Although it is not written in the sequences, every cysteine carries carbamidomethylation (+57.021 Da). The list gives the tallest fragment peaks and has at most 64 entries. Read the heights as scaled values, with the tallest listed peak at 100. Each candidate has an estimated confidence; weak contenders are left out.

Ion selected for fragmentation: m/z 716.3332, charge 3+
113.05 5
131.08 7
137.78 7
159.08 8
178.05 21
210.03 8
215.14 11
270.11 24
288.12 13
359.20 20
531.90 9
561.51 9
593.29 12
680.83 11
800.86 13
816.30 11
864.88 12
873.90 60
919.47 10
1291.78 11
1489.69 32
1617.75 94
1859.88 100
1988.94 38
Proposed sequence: ASELEQEQEREGSSLDSPR
Posterior probability: 0.90
PTMs: none
Elemental formula: C85H139N27O38
Theoretical neutral mass: 2145.9774 Da
Error: +0.2 ppm
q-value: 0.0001
Observed mass: 2145.978 Da
Stretches of unproven order: A1-S2, Q8-D16, S17-R19
Explained peaks: 359.20 [y3], 680.83 [y12^2], 1489.69 [y13], 1617.75 [y14], 873.90 [y15^2], 1859.88 [y16], 159.08 [b2], 288.12 [b3], 800.86 [y14-NH3^2], 270.11 [b3-H2O], 131.08 [a2]

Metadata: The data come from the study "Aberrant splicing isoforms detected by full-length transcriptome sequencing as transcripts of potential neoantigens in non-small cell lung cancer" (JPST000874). Sample: Homo sapiens. Full-length cDNA long-read sequencing of lung adenocarcinoma cell lines was used to catalogue aberrant splicing isoforms and potential neoantigens. Shotgun proteomics of 11 non-small cell lung cancer cell lines, searched against cell-line-specific isoform databases, validated translation of isoform-specific peptides. Sample conditions: material: cultured cells; health: non-small cell lung cancer; strain: VMRC-LCD; extract: tryptic peptides, SCX-StageTip fractionated. Enzyme: trypsin. The peptides were measured on Orbitrap Fusion Lumos.